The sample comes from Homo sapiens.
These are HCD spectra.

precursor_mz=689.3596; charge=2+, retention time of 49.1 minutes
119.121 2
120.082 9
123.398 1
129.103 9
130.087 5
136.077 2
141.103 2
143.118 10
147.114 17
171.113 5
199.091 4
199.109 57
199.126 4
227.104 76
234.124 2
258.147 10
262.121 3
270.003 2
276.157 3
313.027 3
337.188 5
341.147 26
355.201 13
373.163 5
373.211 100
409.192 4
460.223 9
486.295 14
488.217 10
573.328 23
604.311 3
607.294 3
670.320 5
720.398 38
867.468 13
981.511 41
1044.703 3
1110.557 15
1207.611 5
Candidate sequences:
1. VAPENFFSLPEK, confident, 99%
Intensity explained: 91%; Bond coverage: 10 of 11; Precursor neutral mass: 1376.705 Da
Peak annotations: 147.114 = y1, 276.157 = y2, 373.211 = y3, 486.295 = y4, 573.328 = y5, 720.398 = y6, 867.468 = y7, 981.511 = y8, 1110.557 = y9, 1207.611 = y10, 604.311 = y10 2+, 171.113 = b2, 129.103 = y1-H2O, 130.087 = y1-NH3, 258.147 = y2-H2O, 355.201 = y3-H2O, 143.118 = a2, 199.109 = int(PE-CO), 227.104 = int(PE), 234.124 = int(NF-CO), 262.121 = int(NF), 341.147 = int(PEN), 409.192 = int(NFF), 488.217 = int(PENF), 120.082 = imm. F